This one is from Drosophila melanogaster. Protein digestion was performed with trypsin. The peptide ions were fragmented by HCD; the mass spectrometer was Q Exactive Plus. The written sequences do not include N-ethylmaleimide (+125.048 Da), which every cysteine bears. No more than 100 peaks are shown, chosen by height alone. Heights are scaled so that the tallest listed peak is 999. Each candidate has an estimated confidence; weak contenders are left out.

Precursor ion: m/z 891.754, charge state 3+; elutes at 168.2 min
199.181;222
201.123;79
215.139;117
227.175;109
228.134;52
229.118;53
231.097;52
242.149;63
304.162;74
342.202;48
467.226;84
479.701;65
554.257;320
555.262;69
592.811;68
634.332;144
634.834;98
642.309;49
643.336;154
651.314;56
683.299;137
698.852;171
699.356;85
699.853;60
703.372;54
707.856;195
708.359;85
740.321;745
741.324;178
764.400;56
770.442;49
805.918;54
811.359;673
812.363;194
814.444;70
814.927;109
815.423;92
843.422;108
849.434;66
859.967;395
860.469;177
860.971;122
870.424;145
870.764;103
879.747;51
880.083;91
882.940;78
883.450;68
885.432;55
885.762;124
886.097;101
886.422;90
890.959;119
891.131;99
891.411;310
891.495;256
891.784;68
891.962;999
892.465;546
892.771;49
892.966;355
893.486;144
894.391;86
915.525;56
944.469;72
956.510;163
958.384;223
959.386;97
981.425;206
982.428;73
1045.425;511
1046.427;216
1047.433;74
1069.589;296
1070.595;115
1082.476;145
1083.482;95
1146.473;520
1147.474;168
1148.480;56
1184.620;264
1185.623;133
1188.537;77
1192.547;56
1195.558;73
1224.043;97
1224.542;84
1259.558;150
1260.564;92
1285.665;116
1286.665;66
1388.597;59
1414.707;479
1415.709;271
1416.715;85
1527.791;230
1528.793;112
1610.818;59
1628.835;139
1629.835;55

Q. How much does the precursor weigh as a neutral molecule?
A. Using (m/z − 1.00728) × 3, the mass is 2672.240 Da.

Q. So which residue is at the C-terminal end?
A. R = arginine.

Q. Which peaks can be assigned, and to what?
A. 304.162 y2 | 467.226 y3 | 554.257 y4 | 683.299 y5 | 740.321 y6 | 811.359 y7 | 479.701 y8^2 | 1045.425 y9 | 1146.473 y10 | 1259.558 y11 | 1388.597 y12 | 1224.043 y21^2 | 227.175 b2 | 342.202 b3 | 843.422 b7 | 956.510 b8 | 1069.589 b9 | 1184.620 b10 | 592.811 b10^2 | 1285.665 b11 | 643.336 b11^2 | 1414.707 b12 | 707.856 b12^2 | 1527.791 b13 | 764.400 b13^2 | 1628.835 b14 | 814.927 b14^2 | 894.391 y8-CH4SO | 981.425 y9-CH4SO | 1082.476 y10-CH4SO | 1195.558 y11-CH4SO | 634.332 b11-H2O^2 | 698.852 b12-H2O^2 | 1610.818 b14-H2O | 805.918 b14-H2O^2 | 849.434 b15-H2O^2 | 199.181 a2 | 815.423 a7 | 870.424 parent-CH4SO^3 | 885.762 parent-H2O^3 | 201.123 int. ID-CO | 215.139 int. LT | 229.118 int. ID | 231.097 int. ET | 555.262 y4 M+1 | 634.834 b11-H2O^2 M+1 | 699.356 b12-H2O^2 M+1 | 699.853 b12-H2O^2 M+2 | 708.359 b12^2 M+1 | 741.324 y6 M+1 | 812.363 y7 M+1 | 870.764 parent-CH4SO^3 M+1 | 886.097 parent-H2O^3 M+1 | 982.428 y9-CH4SO M+1 | 1046.427 y9 M+1 | 1047.433 y9 M+2 | 1070.595 b9 M+1 | 1083.482 y10-CH4SO M+1 | 1147.474 y10 M+1 | 1148.480 y10 M+2 | 1185.623 b10 M+1 | 1224.542 y21^2 M+1 | 1260.564 y11 M+1 | 1286.665 b11 M+1 | 1415.709 b12 M+1 | 1416.715 b12 M+2 | 1528.793 b13 M+1 | 1629.835 b14 M+1

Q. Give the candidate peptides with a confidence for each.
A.
1. LIDETRDLLDTELTSM[+15.9949]AGESYER: high

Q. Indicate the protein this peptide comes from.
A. Serine/threonine-protein kinase mTor (mTor, Q9VK45), residues 1530 to 1552; the same sequence is also encoded elsewhere (other genes: 1).

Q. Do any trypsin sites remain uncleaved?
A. Missed cleavages: 1; C-terminal to R6.

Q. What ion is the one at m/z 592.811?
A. Identity of m/z 592.811: b10^2 - the first 10 residues (LIDETRDLLD), charge 2+.